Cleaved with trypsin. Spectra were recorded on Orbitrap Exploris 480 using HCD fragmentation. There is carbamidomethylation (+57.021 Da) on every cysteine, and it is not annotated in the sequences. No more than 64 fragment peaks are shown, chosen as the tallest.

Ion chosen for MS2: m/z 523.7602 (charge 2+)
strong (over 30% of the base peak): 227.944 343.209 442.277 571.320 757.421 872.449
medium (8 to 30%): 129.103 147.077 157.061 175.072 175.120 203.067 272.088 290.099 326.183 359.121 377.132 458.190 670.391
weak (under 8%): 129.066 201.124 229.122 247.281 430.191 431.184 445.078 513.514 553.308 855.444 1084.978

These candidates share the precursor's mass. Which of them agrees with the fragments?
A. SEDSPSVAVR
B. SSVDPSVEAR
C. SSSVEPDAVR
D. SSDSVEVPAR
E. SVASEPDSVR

Pick D, SSDSVEVPAR. Matched b and y ions per candidate: 1 for A, 3 for B, 3 for C, 10 for D and 1 for E.

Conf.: very high
Assigned peaks: 175.120 y1 +R | 343.209 y3 +PA | 442.277 y4 +V | 571.320 y5 +E | 670.391 y6 +V | 757.421 y7 +S | 872.449 y8 +D | 175.072 b2 +SS | 290.099 b3 +D | 377.132 b4 +S | 326.183 y3-17 | 553.308 y5-18 | 157.061 b2-18 | 272.088 b3-18 | 359.121 b4-18 | 458.190 b5-18 | 147.077 a2 | 203.067 int(SD)